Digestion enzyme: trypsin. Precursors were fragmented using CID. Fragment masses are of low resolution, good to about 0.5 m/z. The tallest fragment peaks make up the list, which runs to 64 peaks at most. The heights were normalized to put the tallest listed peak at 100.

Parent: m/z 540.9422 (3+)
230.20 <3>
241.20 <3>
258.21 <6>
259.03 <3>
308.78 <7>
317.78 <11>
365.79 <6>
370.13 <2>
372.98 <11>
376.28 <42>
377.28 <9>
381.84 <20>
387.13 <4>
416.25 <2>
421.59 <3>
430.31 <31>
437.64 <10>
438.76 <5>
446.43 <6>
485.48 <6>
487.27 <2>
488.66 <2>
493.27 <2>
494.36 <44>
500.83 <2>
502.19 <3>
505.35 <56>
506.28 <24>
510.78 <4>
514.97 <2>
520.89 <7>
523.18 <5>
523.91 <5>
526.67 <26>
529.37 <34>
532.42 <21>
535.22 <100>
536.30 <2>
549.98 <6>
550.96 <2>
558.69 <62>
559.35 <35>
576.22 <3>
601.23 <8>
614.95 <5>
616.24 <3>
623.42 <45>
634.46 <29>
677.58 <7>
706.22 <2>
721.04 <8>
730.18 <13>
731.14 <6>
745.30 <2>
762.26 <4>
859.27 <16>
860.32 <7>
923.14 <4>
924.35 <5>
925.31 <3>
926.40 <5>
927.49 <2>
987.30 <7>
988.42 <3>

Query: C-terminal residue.
Lysine, written K.

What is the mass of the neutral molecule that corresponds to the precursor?
Taking the proton mass 1.00728 off the m/z and then multiplying by 3 gives 1619.805 Da.

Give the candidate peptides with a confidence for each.
1. [+229.1629]-NEQEEQEEK[+229.1629], probability 99%

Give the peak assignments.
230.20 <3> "unknown"
241.20 <3> "unknown"
258.21 <6> "unknown"
259.03 <3> "unknown"
308.78 <7> "unknown"
317.78 <11> "y(3)++"
365.79 <6> "unknown"
370.13 <2> "unknown"
372.98 <11> "unknown"
376.28 <42> "y(1)"
377.28 <9> "y(1) M+1"
381.84 <20> "y(4)++"
387.13 <4> "unknown"
416.25 <2> "unknown"
421.59 <3> "unknown"
430.31 <31> "b(5)++"
437.64 <10> "y(5)-NH3++ or y(5)-H2O++"
438.76 <5> "unknown"
446.43 <6> "unknown"
485.48 <6> "unknown"
487.27 <2> "y(2)-H2O"
488.66 <2> "unknown"
493.27 <2> "unknown"
494.36 <44> "b(6)++"
500.83 <2> "unknown"
502.19 <3> "unknown"
505.35 <56> "y(2)"
506.28 <24> "y(2) M+1"
510.78 <4> "y(6)++"
514.97 <2> "unknown"
520.89 <7> "unknown"
523.18 <5> "unknown"
523.91 <5> "unknown"
526.67 <26> "unknown"
529.37 <34> "unknown"
532.42 <21> "unknown"
535.22 <100> "precursor-H2O+++"
536.30 <2> "unknown"
549.98 <6> "unknown"
550.96 <2> "unknown"
558.69 <62> "b(7)++"
559.35 <35> "unknown"
576.22 <3> "unknown"
601.23 <8> "b(3)"
614.95 <5> "unknown"
616.24 <3> "y(3)-H2O"
623.42 <45> "b(8)++"
634.46 <29> "y(3)"
677.58 <7> "unknown"
706.22 <2> "unknown"
721.04 <8> "unknown"
730.18 <13> "b(4)"
731.14 <6> "b(4) M+1"
745.30 <2> "unknown"
762.26 <4> "y(4)"
859.27 <16> "b(5)"
860.32 <7> "b(5) M+1"
923.14 <4> "unknown"
924.35 <5> "unknown"
925.31 <3> "unknown"
926.40 <5> "unknown"
927.49 <2> "unknown"
987.30 <7> "b(6)"
988.42 <3> "b(6) M+1"

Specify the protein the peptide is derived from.
Phosphatase and actin regulator 1 (Phactr1, Q2M3X8), residues 485 to 493.

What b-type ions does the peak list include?
b3, b4, b5, b6, b7 and b8.

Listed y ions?
y1, y2, y3, y4 and y6.